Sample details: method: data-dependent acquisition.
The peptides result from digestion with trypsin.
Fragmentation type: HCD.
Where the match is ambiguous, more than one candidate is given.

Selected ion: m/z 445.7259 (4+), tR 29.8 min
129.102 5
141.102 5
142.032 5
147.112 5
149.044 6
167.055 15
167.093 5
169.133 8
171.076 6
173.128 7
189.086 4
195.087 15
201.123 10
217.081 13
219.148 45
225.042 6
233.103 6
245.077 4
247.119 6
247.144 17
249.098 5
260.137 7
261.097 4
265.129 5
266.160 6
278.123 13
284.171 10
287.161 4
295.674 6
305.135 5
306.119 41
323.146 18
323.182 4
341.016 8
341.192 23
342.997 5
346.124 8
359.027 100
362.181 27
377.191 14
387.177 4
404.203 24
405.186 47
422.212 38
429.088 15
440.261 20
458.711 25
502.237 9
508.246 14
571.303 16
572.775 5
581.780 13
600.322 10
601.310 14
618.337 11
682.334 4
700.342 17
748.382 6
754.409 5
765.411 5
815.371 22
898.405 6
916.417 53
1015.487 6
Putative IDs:
#1 QH[Carbamidomethyl]VPVFVTDEMVGHK, 70%
Precursor neutral mass: 1778.874 Da
Fragment matches: 129.10 (y1-H2O), 147.11 (y1), 167.09 (GH-CO internal), 173.13 (VT-CO internal), 189.09 (TD-CO internal), 195.09 (GH internal), 201.12 (VT internal), 217.08 (TD internal), 219.15 (VF-CO internal), 245.08 (DE internal), 247.14 (VF internal), 260.14 (b4++), 266.16 (y2-H2O), 284.17 (y2), 305.14 (b2-H2O), 306.12 (b2-NH3), 323.15 (b2), 323.18 (y3-H2O), 341.19 (y3), 346.12 (TDE internal), 404.20 (b3-H2O), 405.19 (b3-NH3), 422.21 (b3), 440.26 (y4), 458.71 (y8++), 502.24 (b4-NH3), 508.25 (y9++), 571.30 (y5), 572.78 (y10-H2O++), 581.78 (y10++), 600.32 (b5-H2O), 601.31 (b5-NH3), 618.34 (b5), 682.33 (y6-H2O), 700.34 (y6), 748.38 (b6-NH3), 815.37 (y7), 898.41 (y8-H2O), 916.42 (y8), 1015.49 (y9)